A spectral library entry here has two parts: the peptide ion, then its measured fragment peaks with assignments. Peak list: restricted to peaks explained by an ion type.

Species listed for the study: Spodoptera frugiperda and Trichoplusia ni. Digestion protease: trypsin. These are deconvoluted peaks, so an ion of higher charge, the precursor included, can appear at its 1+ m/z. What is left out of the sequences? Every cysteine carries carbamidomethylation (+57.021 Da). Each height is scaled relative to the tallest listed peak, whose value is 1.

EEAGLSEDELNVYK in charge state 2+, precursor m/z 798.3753
136.075   0.071 [imm. Y], 147.113   0.094 [y1], 231.097   0.333 [a2], 241.082   0.087 [b2-18], 259.092   0.073 [b2], 310.177   0.131 [y2], 312.119   0.299 [b3-18], 369.141   0.258 [b4-18], 523.288   0.105 [y4], 1096.518   1.000 [y9]
1266.620   0.220 [y11]
Reliability: high, 99%

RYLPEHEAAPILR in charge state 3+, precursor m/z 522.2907
136.076   0.059 [imm. Y], 175.119   0.069 [y1], 433.257   0.216 [b3], 453.762   0.177 [y8^2], 498.340   0.418 [y4], 569.379   0.346 [y5], 631.358   0.136 [a5], 640.413   0.679 [y6], 659.352   1.000 [b5], 769.455   0.730 [y7]
796.411   0.818 [b6], 925.456   0.595 [b7], 996.493   0.244 [b8], 1067.531   0.174 [b9]
Reliability: high, 99%